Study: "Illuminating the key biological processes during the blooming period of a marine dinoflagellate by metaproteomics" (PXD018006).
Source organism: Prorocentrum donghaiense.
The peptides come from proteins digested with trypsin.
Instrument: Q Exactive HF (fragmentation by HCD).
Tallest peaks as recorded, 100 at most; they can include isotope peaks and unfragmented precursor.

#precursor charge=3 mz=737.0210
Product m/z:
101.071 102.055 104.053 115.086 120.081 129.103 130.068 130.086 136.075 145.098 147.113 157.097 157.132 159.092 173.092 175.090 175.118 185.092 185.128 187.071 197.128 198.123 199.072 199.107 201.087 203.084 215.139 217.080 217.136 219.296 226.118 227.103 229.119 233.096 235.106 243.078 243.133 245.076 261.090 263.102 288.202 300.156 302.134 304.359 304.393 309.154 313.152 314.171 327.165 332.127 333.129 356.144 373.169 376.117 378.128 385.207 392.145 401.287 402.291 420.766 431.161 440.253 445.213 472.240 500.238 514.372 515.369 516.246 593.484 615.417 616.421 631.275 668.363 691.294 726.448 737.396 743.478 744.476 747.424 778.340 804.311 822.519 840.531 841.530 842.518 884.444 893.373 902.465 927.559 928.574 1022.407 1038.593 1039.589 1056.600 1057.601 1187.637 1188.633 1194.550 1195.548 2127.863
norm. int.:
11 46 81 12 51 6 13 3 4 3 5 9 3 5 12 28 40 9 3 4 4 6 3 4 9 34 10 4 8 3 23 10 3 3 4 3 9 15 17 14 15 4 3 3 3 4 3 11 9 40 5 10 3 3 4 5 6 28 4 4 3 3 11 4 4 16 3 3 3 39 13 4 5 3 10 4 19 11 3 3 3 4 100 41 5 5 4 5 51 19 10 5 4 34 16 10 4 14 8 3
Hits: no confident match
Observed mass: 2208.041 Da